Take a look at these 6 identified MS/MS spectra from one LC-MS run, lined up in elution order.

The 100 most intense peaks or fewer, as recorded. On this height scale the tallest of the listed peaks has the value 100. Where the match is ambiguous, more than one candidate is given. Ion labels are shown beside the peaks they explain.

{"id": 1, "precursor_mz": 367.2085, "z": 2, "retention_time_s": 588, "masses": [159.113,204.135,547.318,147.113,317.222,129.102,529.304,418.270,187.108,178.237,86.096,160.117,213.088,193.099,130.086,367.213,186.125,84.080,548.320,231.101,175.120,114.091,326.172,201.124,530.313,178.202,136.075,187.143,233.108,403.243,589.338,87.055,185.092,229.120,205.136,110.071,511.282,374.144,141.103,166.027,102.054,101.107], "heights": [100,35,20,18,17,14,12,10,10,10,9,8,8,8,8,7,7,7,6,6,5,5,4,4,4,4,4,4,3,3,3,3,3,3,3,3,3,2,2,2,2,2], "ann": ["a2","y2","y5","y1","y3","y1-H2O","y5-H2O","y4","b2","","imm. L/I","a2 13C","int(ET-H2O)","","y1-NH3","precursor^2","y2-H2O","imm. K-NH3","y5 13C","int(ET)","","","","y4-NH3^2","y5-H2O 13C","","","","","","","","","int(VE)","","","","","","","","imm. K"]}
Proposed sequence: SVETLGK
ID confidence: highly likely, 90%
Close rivals: n/a

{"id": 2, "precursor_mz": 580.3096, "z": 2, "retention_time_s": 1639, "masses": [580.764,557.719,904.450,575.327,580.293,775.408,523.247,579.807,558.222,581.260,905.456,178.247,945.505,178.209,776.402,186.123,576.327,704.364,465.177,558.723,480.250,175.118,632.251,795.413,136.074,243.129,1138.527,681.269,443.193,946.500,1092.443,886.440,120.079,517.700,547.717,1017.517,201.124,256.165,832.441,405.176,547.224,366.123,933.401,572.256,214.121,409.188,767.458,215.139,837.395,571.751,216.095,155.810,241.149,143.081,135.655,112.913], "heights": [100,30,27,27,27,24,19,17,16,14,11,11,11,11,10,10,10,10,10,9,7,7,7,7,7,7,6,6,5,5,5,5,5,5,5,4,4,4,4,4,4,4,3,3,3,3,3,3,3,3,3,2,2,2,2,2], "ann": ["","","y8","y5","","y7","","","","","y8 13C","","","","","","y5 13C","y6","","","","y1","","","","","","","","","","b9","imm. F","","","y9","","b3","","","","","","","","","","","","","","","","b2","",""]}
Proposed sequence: AAIEAEPGFVR
ID confidence: almost certain, 99%
Close rivals: n/a

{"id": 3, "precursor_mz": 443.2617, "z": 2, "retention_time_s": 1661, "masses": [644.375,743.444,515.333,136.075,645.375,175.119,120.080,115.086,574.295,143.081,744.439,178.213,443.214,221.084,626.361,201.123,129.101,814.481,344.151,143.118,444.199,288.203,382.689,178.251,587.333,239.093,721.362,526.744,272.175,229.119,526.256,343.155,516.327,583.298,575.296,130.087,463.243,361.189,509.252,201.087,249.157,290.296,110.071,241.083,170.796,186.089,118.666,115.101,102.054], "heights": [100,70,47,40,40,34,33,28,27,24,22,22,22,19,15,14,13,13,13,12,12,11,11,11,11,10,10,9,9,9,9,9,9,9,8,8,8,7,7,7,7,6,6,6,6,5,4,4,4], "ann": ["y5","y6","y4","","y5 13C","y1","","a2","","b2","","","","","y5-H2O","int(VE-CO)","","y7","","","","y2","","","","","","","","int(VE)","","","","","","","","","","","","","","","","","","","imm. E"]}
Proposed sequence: AAVENLLR
ID confidence: highly likely, 95%
Close rivals: n/a

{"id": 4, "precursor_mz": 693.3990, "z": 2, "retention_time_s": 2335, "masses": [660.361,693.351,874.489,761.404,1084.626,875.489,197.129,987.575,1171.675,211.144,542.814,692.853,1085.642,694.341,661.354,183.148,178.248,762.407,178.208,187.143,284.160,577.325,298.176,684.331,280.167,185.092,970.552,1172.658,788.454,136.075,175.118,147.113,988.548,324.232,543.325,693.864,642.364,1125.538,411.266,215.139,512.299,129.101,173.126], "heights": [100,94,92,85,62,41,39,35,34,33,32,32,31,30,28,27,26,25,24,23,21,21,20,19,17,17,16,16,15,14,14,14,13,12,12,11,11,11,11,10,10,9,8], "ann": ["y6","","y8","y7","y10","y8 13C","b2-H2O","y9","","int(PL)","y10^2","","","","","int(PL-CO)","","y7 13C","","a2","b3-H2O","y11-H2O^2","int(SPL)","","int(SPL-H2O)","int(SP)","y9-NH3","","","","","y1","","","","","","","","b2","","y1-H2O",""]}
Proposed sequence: LTSPLLTPSSIEK
ID confidence: almost certain, 99%
Close rivals: n/a

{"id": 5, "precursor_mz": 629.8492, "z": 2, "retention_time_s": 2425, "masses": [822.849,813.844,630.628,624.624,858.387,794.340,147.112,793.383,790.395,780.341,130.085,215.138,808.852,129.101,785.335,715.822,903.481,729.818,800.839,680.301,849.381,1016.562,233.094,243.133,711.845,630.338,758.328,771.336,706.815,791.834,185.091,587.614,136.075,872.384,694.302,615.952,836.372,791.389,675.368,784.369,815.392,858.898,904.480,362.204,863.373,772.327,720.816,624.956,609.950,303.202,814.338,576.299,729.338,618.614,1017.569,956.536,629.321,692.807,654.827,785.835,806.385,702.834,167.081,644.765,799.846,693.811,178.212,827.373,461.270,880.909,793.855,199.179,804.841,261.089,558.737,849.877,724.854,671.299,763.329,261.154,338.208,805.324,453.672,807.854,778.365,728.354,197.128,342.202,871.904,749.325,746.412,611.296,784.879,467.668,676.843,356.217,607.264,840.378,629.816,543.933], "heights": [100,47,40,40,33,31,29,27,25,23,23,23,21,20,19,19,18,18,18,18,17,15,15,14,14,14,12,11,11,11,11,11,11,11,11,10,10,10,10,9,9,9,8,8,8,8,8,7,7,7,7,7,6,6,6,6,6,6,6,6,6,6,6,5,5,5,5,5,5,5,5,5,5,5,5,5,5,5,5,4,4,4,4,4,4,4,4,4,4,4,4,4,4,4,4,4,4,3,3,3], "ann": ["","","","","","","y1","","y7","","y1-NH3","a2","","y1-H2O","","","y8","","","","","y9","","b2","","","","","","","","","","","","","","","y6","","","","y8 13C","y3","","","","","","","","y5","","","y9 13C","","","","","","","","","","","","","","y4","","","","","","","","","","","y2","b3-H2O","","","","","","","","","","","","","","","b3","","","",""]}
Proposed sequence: EILIDVDVTNK
ID confidence: almost certain, 99%
Close rivals: n/a

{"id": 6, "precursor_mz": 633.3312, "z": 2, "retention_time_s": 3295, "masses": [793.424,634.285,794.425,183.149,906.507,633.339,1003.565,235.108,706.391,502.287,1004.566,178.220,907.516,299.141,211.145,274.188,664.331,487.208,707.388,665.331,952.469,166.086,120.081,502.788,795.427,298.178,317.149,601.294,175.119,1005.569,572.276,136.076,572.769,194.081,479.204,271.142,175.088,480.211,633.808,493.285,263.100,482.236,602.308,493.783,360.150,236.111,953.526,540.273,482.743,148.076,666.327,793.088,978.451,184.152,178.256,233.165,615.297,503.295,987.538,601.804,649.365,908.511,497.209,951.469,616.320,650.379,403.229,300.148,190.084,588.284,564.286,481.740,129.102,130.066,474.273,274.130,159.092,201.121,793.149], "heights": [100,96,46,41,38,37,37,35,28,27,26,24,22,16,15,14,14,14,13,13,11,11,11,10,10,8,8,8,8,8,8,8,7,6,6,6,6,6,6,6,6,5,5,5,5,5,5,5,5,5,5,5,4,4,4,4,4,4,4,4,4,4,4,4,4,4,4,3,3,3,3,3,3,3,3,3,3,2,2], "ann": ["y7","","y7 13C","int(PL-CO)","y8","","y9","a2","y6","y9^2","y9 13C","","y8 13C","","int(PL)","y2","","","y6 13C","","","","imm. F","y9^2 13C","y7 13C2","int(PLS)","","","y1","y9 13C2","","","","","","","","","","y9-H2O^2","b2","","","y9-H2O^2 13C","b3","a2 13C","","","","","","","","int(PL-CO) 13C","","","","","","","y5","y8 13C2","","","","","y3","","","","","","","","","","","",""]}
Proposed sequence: DFPLSGFVEVR
ID confidence: almost certain, 99%
Close rivals: n/a

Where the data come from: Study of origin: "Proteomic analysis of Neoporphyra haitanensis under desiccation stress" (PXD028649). Sample: Pyropia haitanensis. Protein digestion was performed with trypsin. Instrument used: Orbitrap Fusion Lumos. Fragmentation used: HCD.